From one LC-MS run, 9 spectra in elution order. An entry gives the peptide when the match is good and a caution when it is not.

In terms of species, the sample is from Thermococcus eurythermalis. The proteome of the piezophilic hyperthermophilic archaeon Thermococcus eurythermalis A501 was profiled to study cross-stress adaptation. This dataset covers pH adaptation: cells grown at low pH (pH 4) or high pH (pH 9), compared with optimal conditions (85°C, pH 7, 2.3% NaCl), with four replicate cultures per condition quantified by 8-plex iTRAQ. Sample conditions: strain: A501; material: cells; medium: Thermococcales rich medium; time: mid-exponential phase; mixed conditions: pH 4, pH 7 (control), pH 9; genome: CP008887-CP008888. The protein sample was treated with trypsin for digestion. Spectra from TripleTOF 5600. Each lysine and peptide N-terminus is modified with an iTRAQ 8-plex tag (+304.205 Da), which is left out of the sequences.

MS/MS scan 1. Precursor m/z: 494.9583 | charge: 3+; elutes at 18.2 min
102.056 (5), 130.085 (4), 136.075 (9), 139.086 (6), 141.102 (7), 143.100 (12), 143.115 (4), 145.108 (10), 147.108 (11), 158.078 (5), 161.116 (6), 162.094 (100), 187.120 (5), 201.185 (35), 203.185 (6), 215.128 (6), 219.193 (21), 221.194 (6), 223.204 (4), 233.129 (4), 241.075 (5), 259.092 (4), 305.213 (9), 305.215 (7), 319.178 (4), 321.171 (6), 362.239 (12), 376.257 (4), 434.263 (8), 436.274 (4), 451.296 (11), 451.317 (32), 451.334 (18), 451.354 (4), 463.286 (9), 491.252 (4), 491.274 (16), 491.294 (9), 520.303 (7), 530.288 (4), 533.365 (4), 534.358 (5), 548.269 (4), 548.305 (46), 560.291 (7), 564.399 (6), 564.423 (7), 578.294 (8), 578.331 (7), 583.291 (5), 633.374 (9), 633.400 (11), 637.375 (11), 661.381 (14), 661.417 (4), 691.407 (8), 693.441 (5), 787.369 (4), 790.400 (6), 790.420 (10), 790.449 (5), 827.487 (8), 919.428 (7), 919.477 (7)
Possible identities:
#1 GEGIEELK: 75%
#2 GEGLEELK: 20%
These differ only by I and L, which have the same mass.
Ions assigned for the first candidate: 102.056 = imm(E) | 305.213 = tag ion | 362.239 = b1 | 451.317 = y1 | 463.286 = a2 | 491.274 = b2 | 520.303 = a3 | 530.288 = b3-H2O | 548.305 = b3 | 564.399 = y2 | 661.381 = b4 | 693.441 = y3 | 790.420 = b5 | 919.477 = b6

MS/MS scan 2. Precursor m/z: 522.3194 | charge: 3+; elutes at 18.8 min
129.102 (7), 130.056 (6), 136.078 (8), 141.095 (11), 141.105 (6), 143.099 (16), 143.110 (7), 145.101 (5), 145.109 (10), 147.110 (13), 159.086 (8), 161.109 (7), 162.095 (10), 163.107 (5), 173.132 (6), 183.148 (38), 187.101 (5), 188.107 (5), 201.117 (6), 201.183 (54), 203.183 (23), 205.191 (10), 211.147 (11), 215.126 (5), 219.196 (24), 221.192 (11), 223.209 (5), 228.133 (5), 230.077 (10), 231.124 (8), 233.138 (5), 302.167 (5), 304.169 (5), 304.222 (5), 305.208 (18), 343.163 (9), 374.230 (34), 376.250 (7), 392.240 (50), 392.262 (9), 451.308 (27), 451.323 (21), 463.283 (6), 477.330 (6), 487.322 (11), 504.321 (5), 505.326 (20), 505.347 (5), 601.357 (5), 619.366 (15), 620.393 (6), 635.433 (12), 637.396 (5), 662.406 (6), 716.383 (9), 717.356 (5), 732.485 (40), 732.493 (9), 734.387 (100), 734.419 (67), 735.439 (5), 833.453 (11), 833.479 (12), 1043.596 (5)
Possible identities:
#1 SINDVPIAK: 98%
Elemental formula: C56[13C]14H121N17[15N]2O20; Theoretical neutral mass: 1563.9446 Da; Protein's organism: Thermococcus eurythermalis; Order not fixed by the main ion series: none
Ions assigned: 305.208 = tag ion | 343.163 = internal IND | 392.240 = b1 | 451.323 = y1 | 477.330 = a2 | 487.322 = b2-H2O | 505.326 = b2 | 601.357 = b3-H2O | 619.366 = b3 | 635.433 = y3 | 716.383 = b4-H2O | 717.356 = b4-NH3 | 732.493 = y4 | 734.387 = b4 | 833.479 = b5 | 1043.596 = b7

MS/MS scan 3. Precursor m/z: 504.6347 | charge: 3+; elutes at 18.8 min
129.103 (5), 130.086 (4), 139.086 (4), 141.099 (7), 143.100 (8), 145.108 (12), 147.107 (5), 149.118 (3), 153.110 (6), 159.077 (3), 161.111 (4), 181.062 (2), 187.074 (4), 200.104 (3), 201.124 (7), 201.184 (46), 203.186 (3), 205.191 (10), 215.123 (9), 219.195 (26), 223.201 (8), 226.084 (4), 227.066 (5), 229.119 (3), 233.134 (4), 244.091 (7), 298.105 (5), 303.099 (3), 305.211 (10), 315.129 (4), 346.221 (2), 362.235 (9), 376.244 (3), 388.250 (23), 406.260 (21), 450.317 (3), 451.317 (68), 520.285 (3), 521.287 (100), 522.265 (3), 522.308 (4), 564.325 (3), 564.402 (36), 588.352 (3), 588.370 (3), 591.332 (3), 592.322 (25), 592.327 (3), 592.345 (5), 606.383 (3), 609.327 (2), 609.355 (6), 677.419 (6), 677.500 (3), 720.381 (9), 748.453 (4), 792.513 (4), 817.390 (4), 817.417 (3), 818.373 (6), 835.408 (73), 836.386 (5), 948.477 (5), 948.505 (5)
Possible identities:
#1 TEGELNLK: 45%
#2 TEGENLLK: 25%
#3 anything else: 30%
The order of two neighbouring residues is in doubt.
Ions assigned for the first candidate: 305.211 = tag ion | 406.260 = b1 | 451.317 = y1 | 564.325 = a3 | 564.402 = y2 | 592.322 = b3

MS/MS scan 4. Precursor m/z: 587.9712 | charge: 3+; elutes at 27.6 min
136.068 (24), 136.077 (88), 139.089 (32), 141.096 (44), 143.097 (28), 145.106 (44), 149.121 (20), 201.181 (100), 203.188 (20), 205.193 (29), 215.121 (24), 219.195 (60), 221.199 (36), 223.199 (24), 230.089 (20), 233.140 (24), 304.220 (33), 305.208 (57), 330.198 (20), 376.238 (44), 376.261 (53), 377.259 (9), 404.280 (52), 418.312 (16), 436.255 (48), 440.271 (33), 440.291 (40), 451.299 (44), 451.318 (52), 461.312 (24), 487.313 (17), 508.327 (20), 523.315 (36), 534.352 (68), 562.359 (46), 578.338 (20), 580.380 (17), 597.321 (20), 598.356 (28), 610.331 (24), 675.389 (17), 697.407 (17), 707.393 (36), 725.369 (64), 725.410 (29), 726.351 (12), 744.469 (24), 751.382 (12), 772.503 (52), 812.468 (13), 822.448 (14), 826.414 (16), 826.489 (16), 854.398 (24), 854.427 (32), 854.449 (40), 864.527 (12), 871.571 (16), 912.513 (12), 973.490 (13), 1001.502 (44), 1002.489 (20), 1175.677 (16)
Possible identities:
#1 AFSDEFYM[Oxidation]K: 95%
Elemental formula: C67[13C]14H120N16[15N]2O23S; Theoretical neutral mass: 1760.8905 Da; Protein's organism: Thermococcus eurythermalis; Order not fixed by the main ion series: none
Ions assigned: 136.077 = imm(Y) | 305.208 = tag ion | 376.261 = b1 | 377.259 = b1 isotope | 451.318 = y1 | 523.315 = b2 | 534.352 = y2-CH4SO | 598.356 = y2 | 610.331 = b3 | 707.393 = b4-H2O | 725.369 = b4 | 854.427 = b5 | 973.490 = a6 | 1001.502 = b6 | 1002.489 = b6 isotope

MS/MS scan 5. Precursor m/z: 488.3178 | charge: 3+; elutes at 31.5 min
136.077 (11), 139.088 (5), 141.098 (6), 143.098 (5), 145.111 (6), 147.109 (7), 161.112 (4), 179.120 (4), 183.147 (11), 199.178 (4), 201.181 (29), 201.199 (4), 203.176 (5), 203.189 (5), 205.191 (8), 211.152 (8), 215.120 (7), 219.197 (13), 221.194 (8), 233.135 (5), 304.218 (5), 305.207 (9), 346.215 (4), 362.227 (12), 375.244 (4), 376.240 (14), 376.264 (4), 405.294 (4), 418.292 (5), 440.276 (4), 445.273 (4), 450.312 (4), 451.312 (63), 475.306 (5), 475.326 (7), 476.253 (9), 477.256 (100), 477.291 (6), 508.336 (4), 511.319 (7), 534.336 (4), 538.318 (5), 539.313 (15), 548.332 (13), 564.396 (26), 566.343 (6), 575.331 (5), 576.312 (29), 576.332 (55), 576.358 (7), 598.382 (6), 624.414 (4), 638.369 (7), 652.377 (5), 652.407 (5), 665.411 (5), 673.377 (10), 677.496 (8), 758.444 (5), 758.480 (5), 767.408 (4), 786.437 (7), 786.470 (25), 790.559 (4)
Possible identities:
#1 RDPLLLK: 80%
#2 anything else: 20%
Ions assigned: 305.207 = tag ion | 451.312 = y1 | 548.332 = a2 | 564.396 = y2 | 576.332 = b2 | 673.377 = b3 | 758.480 = a4 | 786.470 = b4 | 790.559 = y4

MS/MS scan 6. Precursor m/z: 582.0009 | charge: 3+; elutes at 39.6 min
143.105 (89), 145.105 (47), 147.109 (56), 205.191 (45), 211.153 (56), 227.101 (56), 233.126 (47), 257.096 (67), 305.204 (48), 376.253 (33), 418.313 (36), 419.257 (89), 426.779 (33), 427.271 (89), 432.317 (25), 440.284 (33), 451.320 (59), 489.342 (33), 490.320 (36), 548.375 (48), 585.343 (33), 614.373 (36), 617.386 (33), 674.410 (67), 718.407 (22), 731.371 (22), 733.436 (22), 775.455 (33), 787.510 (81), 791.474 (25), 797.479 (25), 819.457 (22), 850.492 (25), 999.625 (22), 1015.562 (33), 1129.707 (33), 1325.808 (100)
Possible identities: no reliable match

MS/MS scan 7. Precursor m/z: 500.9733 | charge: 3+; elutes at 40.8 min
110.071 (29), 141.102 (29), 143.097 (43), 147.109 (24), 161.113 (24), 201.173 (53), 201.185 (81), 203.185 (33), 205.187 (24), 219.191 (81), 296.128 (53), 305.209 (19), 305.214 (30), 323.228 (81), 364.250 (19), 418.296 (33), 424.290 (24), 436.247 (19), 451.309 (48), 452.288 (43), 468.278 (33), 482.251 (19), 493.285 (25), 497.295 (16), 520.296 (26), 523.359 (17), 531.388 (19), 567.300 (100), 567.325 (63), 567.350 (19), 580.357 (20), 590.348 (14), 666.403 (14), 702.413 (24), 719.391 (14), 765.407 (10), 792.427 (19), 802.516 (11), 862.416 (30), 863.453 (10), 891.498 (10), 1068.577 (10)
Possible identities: none found

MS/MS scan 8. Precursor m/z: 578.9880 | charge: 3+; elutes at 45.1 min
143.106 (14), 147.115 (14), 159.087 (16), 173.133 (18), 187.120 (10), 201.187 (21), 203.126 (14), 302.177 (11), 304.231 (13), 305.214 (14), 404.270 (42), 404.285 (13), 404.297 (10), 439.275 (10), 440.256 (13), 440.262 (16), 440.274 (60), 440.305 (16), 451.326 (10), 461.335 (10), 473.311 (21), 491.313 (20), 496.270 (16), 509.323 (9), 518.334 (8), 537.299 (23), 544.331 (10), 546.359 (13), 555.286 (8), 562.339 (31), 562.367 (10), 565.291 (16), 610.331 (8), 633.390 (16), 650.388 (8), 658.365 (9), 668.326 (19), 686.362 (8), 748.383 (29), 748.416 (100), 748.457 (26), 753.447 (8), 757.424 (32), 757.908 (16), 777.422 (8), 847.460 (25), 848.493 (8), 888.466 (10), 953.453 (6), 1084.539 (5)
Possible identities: no peptide assigned

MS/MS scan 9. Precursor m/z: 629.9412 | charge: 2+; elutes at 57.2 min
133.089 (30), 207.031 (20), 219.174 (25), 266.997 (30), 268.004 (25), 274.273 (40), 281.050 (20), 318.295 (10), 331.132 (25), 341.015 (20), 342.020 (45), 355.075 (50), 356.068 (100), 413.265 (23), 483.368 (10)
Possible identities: unassigned